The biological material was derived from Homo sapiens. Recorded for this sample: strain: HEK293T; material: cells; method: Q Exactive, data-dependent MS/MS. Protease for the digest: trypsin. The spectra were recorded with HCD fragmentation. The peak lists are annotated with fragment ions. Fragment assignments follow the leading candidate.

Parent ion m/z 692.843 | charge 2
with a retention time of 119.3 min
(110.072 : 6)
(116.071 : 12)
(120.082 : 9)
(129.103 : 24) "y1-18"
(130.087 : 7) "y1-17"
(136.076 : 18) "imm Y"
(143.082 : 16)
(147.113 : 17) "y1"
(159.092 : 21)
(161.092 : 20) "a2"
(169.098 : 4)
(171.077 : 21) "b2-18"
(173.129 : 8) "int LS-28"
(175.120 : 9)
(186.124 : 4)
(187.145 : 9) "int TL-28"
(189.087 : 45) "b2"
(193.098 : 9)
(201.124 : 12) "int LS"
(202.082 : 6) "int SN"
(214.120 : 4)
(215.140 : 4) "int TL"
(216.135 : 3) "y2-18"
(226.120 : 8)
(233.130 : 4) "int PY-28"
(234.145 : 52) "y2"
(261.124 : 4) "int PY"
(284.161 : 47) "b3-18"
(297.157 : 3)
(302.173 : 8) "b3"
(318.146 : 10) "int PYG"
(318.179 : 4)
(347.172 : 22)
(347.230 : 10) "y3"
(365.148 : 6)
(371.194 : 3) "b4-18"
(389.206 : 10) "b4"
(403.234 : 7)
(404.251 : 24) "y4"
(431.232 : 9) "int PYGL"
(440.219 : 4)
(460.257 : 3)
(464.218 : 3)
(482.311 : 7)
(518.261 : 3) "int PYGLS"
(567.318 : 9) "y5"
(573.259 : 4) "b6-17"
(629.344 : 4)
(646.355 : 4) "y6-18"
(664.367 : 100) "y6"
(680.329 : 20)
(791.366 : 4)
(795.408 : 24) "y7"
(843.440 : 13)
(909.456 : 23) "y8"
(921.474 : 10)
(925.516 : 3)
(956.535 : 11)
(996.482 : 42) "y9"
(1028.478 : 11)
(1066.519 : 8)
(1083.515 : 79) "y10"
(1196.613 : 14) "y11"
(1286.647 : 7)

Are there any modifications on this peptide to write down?
The answer is no.

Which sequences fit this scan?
{"STLSSNMPYGLSK": "99%"}

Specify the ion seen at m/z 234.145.
m/z 234.145 is identified as y2, representing the last 2 residues (SK), charge 1+.

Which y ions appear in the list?
y1, y2, y3, y4, y5, y6, y7, y8, y9, y10 and y11.

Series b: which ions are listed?
b2, b3 and b4.

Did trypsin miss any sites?
Zero.